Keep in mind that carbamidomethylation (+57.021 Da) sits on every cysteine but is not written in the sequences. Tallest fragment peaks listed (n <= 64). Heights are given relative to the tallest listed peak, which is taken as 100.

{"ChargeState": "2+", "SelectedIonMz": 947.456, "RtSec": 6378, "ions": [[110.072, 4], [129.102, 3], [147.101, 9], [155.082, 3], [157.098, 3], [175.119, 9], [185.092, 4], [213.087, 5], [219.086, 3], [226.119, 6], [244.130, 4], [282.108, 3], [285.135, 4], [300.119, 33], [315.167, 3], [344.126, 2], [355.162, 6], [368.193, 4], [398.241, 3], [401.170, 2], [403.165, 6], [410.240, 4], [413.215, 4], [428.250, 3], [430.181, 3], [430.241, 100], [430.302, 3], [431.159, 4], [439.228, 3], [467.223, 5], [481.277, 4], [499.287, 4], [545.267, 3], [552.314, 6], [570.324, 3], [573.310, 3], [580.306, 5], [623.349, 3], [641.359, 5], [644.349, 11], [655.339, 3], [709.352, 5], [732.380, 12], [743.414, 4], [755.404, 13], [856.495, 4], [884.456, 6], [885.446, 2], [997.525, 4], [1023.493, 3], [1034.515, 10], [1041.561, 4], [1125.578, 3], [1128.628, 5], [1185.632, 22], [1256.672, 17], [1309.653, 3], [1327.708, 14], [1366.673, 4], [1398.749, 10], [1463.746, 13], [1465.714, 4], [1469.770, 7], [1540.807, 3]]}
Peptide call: SPDMPGPSGAIEPLDPGTR - 99%
Calculated monoisotopic mass: 1892.8938 Da | Bonds covered: 9 of 18 | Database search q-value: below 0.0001 | Source protein: Uncharacterized protein (CHLRE_01g025400v5, A0A2K3E6E5) | Residues: 3751-3769 | Observed mass: 1892.897 Da | Order not fixed by the main ion series: S1-P2, P5-G6, P7-A10, I11-E12, P13-L14, P16-T18
Assignments: 155.082 int(PG), 157.098 a2, 175.119 y1, 185.092 b2, 213.087 int(PD), 282.108 b3-H2O, 300.119 b3, 344.126 int(PDM), 403.165 a4, 413.215 y4-NH3, 430.241 y4, 431.159 b4, 467.223 int(PGPSGA), 545.267 y5, 655.339 y13++, 732.380 y15++, 755.404 y7, 997.525 y9, 1463.746 y15

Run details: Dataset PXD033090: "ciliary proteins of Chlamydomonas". Sample origin: Chlamydomonas reinhardtii. Enzyme used for proteolysis: trypsin. For these measurements the instrument was Q Exactive HF and fragmentation was done by HCD.